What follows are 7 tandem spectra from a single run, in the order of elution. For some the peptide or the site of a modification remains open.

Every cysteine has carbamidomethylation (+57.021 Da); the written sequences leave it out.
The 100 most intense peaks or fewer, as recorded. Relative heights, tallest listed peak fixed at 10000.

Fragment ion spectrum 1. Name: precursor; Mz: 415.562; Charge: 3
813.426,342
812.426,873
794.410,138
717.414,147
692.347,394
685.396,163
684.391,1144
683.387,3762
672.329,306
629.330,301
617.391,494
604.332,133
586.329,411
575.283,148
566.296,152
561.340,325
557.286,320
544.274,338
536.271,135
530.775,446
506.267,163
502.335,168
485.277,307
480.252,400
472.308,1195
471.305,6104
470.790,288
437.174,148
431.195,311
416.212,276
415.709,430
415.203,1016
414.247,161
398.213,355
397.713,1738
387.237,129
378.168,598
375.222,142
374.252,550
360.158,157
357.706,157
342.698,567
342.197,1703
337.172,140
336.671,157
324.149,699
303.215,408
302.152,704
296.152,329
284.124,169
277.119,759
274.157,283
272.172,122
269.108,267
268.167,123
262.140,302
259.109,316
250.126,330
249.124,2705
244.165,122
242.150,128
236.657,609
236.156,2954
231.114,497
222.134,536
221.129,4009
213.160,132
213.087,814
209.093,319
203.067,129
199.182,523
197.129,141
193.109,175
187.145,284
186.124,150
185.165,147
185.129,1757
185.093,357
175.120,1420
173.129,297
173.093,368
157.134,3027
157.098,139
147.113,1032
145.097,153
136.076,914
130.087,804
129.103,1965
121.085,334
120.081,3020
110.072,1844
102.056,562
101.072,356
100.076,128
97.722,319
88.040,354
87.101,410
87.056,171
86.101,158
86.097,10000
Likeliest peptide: LATFEPDPAKR
Confidence: secure
Modified residues: none
Elemental formula: C56H89N15O17
Calculated mass: 1243.6561 Da
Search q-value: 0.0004
Ions assigned:
86.097  L/I immonium
87.101  L/I immonium isotope
88.040  D immonium
102.056  E immonium
120.081  F immonium
121.085  F immonium isotope
145.097  int. AT-CO
157.134  a2
173.093  int. AT
175.120  y1
185.093  int. PD-CO
185.129  b2
213.087  int. PD
221.129  int. TF-CO
222.134  int. TF-CO isotope
231.114  int. TF-H2O
236.156  y4++
236.657  y4++ isotope
249.124  int. TF
250.126  int. TF isotope
259.109  int. FE-H2O
268.167  b3-H2O
277.119  int. FE
284.124  int. DPA
303.215  y2
342.197  y6++
342.698  y6++ isotope
360.158  int. TFE-H2O
374.252  y3
378.168  int. TFE
397.713  y7-H2O++
398.213  y7-H2O++ isotope
471.305  y4
472.308  y4 isotope
480.252  y8++
530.775  y9++
544.274  b5-H2O
557.286  y10-H2O++
566.296  y10++
586.329  y5
683.387  y6
684.391  y6 isotope
685.396  y6 2nd isotope
794.410  y7-H2O
812.426  y7
813.426  y7 isotope

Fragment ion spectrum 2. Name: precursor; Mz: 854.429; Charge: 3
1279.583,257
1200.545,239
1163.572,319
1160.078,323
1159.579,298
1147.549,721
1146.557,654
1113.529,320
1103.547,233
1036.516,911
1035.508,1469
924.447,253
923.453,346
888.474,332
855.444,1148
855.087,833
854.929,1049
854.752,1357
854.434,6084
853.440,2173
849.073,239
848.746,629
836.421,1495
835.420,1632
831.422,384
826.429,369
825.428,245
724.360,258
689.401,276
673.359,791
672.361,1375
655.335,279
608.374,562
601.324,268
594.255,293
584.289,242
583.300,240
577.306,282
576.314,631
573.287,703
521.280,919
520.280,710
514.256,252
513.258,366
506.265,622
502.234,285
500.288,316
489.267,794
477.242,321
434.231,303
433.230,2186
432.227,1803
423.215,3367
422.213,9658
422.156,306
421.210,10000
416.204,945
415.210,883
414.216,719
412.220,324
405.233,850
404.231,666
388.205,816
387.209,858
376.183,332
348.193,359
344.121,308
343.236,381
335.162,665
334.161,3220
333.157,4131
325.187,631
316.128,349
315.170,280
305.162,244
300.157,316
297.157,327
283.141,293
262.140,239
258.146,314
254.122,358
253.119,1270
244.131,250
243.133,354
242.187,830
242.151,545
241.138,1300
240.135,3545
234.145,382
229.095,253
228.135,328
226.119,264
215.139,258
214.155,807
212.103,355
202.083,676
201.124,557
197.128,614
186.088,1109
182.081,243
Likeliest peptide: LKTPGDANGDGSPSVQGFDQVLNDK as its M+2 isotope
Confidence: probable
Modified residues: none
Elemental formula: C108H171N31O41
Calculated mass: 2558.2249 Da
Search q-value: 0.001
Ions assigned:
242.187  b2
244.131  y2-H2O
262.140  y2
343.236  b3
376.183  y3
489.267  y4
573.287  y10-H2O++
831.422  y7
1035.508  y9
1036.516  y9 isotope
1113.529  b12
1146.557  y10-NH3
1163.572  y10
1279.583  b14-H2O

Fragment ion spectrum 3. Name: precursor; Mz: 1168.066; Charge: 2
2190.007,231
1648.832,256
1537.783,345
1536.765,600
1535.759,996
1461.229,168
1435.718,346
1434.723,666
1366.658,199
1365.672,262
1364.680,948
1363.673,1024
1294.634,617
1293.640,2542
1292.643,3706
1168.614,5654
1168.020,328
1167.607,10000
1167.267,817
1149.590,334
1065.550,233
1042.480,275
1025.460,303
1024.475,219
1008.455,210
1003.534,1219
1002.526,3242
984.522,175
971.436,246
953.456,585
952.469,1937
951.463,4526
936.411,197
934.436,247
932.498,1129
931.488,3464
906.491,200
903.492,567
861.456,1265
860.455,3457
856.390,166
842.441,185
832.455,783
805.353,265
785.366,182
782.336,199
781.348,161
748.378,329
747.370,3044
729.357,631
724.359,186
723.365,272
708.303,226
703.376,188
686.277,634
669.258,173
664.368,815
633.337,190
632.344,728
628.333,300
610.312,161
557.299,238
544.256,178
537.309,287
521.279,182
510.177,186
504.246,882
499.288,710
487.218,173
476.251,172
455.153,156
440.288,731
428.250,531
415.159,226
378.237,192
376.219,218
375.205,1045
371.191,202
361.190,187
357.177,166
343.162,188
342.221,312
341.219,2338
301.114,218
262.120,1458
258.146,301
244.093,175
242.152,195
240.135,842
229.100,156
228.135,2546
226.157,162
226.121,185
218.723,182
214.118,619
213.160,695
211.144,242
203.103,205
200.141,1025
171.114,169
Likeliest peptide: VNEGNGDITAAPMIPMGEYNLK as its M+1 isotope
Confidence: probable
Modified residues: none
Elemental formula: C100H160N26O34S2
Calculated mass: 2333.1032 Da
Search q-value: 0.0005
Ions assigned:
214.118  b2
240.135  int. AAP
301.114  int. NEG
343.162  b3
415.159  int. NEGN
537.309  y4
669.258  b7-NH3
686.277  b7
723.365  y6
781.348  b8-H2O
782.336  b8-NH3
934.436  y8-NH3
951.463  y8
952.469  y8 isotope
971.436  b10
1024.475  b11-H2O
1025.460  b11-NH3
1042.480  b11
1292.643  y11
1293.640  y11 isotope
1294.634  y11 2nd isotope
1363.673  y12
1364.680  y12 isotope
1365.672  y12 2nd isotope
1434.723  y13
1435.718  y13 isotope
1535.759  y14
1536.765  y14 isotope
1648.832  y15

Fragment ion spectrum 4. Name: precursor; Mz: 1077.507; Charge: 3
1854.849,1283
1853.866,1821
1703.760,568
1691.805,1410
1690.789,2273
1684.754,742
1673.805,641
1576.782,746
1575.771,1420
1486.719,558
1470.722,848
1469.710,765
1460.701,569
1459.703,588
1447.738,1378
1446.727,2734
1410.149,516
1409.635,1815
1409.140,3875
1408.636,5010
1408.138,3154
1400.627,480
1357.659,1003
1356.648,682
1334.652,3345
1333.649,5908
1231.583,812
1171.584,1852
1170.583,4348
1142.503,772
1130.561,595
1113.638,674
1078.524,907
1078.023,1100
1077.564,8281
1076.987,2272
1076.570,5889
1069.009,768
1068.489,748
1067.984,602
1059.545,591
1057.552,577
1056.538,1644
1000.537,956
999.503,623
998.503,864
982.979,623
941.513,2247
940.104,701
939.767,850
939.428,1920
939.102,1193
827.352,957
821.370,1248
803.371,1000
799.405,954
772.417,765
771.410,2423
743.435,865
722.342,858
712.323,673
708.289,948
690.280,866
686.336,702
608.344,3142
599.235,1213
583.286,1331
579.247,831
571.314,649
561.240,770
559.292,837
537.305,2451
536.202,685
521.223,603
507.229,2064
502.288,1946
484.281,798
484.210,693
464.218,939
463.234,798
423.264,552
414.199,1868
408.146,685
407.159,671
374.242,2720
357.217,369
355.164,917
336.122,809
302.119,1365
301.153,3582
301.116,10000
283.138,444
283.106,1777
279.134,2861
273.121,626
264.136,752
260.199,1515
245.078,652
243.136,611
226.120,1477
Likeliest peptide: DGQLPQEEDIDLSDVDLDDEDEPKKEEL as its M+2 isotope
Confidence: probable
Modified residues: none
Elemental formula: C134H210N32O60
Calculated mass: 3227.4365 Da
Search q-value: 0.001
Ions assigned:
243.136  y2-H2O
273.121  a3
283.106  b3-H2O
301.116  b3
302.119  b3 isotope
414.199  b4
743.435  y6
1231.583  y10
1408.138  y24++
1408.636  y24++ isotope
1409.140  y24++ 2nd isotope
1409.635  y24++ 3rd isotope
1459.703  y12
1460.701  y12 isotope
1673.805  y14

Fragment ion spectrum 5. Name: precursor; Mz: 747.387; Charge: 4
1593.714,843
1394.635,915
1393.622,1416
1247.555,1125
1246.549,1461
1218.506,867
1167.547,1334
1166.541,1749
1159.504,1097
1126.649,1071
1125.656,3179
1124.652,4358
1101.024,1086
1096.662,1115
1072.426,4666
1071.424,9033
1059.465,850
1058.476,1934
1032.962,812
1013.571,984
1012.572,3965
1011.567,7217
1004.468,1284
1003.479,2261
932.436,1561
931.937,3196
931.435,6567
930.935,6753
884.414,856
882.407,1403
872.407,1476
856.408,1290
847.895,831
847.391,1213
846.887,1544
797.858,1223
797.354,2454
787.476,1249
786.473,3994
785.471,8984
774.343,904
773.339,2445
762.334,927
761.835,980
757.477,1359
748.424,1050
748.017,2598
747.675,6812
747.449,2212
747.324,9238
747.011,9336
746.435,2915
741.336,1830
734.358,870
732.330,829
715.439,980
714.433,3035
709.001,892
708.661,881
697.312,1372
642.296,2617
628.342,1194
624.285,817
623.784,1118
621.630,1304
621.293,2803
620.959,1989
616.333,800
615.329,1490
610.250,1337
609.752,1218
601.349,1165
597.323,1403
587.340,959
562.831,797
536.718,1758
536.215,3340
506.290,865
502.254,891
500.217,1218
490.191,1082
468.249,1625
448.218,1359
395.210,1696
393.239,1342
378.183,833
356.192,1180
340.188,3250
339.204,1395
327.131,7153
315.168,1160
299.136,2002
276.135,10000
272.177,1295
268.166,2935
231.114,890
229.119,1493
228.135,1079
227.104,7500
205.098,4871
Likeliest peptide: LRPSFLAPELPAVAEFSTGEVMGHSADR as its M+2 isotope
Confidence: secure
Modified residues: none
Elemental formula: C132H206N36O41S
Calculated mass: 2983.4862 Da
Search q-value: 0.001
Ions assigned:
268.166  int. PAV
339.204  int. PAVA
340.188  int. PEL
393.239  b7++
448.218  y4
468.249  int. PAVAE
506.290  b9++
562.831  b10++
601.349  b5
620.959  y18+++
621.293  y18+++ isotope
621.630  y18+++ 2nd isotope
623.784  y12++
624.285  y12++ isotope
642.296  y6
697.312  y13++
714.433  b6
715.439  b6 isotope
757.477  a7
761.835  y14++
762.334  y14++ isotope
773.339  y7
774.343  y7 isotope
785.471  b7
786.473  b7 isotope
787.476  b7 2nd isotope
797.354  y15++
797.858  y15++ isotope
846.887  y16++
847.391  y16++ isotope
847.895  y16++ 2nd isotope
872.407  y8
882.407  y17++
930.935  y18++
931.435  y18++ isotope
931.937  y18++ 2nd isotope
932.436  y18++ 3rd isotope
1011.567  b9
1012.572  b9 isotope
1013.571  b9 2nd isotope
1058.476  y10
1096.662  a10
1124.652  b10
1125.656  b10 isotope
1246.549  y12
1247.555  y12 isotope
1393.622  y13
1394.635  y13 isotope
1593.714  y15

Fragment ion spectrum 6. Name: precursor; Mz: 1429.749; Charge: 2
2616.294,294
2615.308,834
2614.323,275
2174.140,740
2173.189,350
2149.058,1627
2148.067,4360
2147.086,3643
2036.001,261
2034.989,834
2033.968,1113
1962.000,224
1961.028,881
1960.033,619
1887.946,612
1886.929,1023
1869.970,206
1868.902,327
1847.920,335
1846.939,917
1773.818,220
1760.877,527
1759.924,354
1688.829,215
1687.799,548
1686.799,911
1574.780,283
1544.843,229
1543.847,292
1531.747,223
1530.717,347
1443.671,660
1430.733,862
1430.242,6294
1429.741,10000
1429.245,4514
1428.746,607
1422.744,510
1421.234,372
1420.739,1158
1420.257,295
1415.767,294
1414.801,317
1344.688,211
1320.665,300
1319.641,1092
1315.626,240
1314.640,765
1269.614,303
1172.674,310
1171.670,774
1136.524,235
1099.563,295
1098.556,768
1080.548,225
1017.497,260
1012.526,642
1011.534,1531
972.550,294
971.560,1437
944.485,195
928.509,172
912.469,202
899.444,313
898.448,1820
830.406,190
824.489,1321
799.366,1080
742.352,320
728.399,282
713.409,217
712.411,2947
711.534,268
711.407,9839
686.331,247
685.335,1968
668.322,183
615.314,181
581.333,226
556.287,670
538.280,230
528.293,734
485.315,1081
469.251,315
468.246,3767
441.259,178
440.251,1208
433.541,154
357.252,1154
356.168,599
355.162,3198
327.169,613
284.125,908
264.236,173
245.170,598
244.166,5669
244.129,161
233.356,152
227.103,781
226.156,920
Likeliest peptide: GIFTHEGGVLSSEESGVSIFIPEGAIPK as its M+1 isotope
Confidence: secure
Modified residues: none
Elemental formula: C129H201N31O42
Calculated mass: 2856.4545 Da
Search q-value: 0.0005
Ions assigned:
226.156  y2-H2O
227.103  int. PE
244.129  int. SGV
244.166  y2
245.170  y2 isotope
284.125  int. PEG
355.162  int. PEGA
356.168  int. PEGA isotope
357.252  y3
468.246  int. PEGAI
469.251  int. PEGAI isotope
485.315  y5
528.293  a5
538.280  b5-H2O
556.287  b5
685.335  b6
711.407  y7
712.411  y7 isotope
713.409  y7 2nd isotope
742.352  b7
799.366  b8
824.489  y8
898.448  b9
899.444  b9 isotope
971.560  y9
1011.534  b10
1017.497  b20++
1080.548  b11-H2O
1098.556  b11
1099.563  b11 isotope
1171.670  y11
1172.674  y11 isotope
1314.640  b13
1414.801  y14
1420.257  parent-H2O++
1420.739  parent-NH3++
1421.234  parent-NH3++ isotope
1429.245  parent++
1429.741  parent++ isotope
1430.242  parent++ 2nd isotope
1430.733  parent++ 3rd isotope
1443.671  b14
1530.717  b15
1543.847  y15
1544.843  y15 isotope
1686.799  b17
1687.799  b17 isotope
1759.924  y17
1773.818  b18
1846.939  y18
1868.902  b19-H2O
1886.929  b19
1887.946  b19 isotope
1960.033  y19
1961.028  y19 isotope
2033.968  b20
2147.086  b21
2173.189  y22
2614.323  b26
2615.308  b26 isotope
2616.294  b26 2nd isotope

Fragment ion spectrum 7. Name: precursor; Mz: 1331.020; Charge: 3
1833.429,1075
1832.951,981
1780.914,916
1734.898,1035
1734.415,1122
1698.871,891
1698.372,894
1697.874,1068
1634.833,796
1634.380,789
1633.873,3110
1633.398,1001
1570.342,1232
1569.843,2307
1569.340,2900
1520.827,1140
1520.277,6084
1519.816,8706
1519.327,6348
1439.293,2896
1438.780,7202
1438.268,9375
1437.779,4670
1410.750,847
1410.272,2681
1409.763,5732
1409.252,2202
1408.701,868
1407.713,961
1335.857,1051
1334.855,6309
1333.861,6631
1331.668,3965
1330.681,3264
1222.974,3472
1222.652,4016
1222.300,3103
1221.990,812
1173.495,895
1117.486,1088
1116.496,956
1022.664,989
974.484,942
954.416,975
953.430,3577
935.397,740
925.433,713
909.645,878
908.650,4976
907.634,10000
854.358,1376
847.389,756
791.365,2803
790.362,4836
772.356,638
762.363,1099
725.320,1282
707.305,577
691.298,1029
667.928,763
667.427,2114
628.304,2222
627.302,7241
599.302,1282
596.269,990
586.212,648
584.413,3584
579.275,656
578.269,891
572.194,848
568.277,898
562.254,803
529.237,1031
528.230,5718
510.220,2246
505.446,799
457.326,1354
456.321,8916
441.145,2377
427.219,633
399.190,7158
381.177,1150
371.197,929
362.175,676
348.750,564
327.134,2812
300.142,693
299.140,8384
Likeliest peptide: YYPTAEEVYGPDVETLVQEEDTQPLTDPIIKPVLK as its M+1 isotope
Confidence: favoured
Alternatives: YYPTAEEVYGPDVETLVQEEDTQ[+0.9840]PLTDPIIKPVLK [outside chance]; YYPTAEEVYGPDVETLVQ[+0.9840]EEDTQPLTDPIIKPVLK [outside chance]
Either deamidation, or the instrument picked a heavier isotope.
Ions assigned (best match):
299.140  a2
300.142  a2 isotope
327.134  b2
362.175  int. YPT
399.190  int. PTAE
427.219  int. PLTD
456.321  y4
457.326  y4 isotope
528.230  int. PTAEE
529.237  int. PTAEE isotope
568.277  a5
578.269  b5-H2O
579.275  b5-H2O isotope
584.413  y5
596.269  b5
627.302  int. PTAEEV
628.304  int. PTAEEV isotope
667.427  y12++
667.928  y12++ isotope
707.305  b6-H2O
725.320  b6
854.358  b7
907.634  y8
925.433  a8
935.397  b8-H2O
953.430  b8
1022.664  y9
1116.496  b9
1173.495  b10
1330.681  parent+++
1333.861  y12
1334.855  y12 isotope
1335.857  y12 2nd isotope
1409.252  y25++
1409.763  y25++ isotope
1410.272  y25++ 2nd isotope
1437.779  y26++
1519.327  y27++
1519.816  y27++ isotope
1697.874  y30++
1698.372  y30++ isotope
1698.871  y30++ 2nd isotope

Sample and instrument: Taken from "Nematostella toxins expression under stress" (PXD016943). The biological source of the sample is Nematostella vectensis. The study asks how abiotic stress affects venom (toxin) production in the sea anemone Nematostella vectensis from populations along a latitudinal cline. For proteomics, female polyps from a Massachusetts and a North Carolina population were exposed to a combined stress (heat, salinity, UV) or kept at control conditions, and their proteomes were compared by label-free quantification, with control and stress samples run in pairs and technical triplicates. Sample conditions: material: whole polyps (3 females pooled); strain: North Carolina population; treatment: control (20 °C, normal conditions). The proteins underwent trypsin digestion. Fragmentation: HCD; instrument: Q Exactive.